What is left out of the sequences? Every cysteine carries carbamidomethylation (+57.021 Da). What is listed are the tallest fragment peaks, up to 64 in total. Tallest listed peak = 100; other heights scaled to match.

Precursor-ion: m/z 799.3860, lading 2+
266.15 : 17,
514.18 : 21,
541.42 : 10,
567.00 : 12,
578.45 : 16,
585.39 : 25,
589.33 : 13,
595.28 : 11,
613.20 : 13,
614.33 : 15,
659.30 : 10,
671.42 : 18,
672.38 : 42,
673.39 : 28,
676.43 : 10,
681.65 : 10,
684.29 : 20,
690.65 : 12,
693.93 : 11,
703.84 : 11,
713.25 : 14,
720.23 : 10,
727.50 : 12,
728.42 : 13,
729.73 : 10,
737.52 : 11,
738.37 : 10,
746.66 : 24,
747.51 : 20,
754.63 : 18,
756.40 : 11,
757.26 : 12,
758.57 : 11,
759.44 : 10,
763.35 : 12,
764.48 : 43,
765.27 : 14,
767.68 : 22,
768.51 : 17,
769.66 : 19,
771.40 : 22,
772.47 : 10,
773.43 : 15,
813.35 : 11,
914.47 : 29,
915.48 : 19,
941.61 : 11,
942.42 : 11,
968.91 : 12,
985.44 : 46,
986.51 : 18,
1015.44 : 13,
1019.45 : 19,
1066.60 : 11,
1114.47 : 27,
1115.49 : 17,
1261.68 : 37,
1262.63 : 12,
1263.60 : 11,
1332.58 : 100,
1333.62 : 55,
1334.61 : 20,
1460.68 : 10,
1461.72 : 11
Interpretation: HQAFEAELSANQSR[Label:13C(6)15N(4)] - 99%
Precursor mass error: +3.4 ppm; Intensity explained: 47%; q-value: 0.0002; From protein: Spectrin alpha chain, non-erythrocytic 1 (SPTAN1, Q13813); Precursor neutral mass: 1596.757 Da; Residues the ladder does not order: N11-R14
Assigned peaks: 266.15 [b2], 514.18 [y4], 585.39 [y5], 595.28 [b5-H2O], 613.20 [b5], 672.38 [y6], 684.29 [b6], 813.35 [b7], 914.47 [y8], 915.48 [y8 iso1], 985.44 [y9], 986.51 [y9 iso1], 1066.60 [b10-H2O], 1114.47 [y10], 1115.49 [y10 iso1], 1261.68 [y11], 1262.63 [y11 iso1], 1332.58 [y12], 1333.62 [y12 iso1], 1460.68 [y13], 1461.72 [y13 iso1]

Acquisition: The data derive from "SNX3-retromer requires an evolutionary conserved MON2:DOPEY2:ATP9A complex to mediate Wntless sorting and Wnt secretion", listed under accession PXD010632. The sample material stems from Homo sapiens. Sample conditions: strain: RPE-1; material: cell lysate; extract: GFP nanotrap immunoprecipitation; silac channels: GFP (light), GFP-SNX3 (medium), GFP-SNX12 (heavy). Digested with trypsin. Which instrument and fragmentation? LTQ Orbitrap Velos and CID. Fragments were measured at unit resolution, so match them within 0.5 m/z.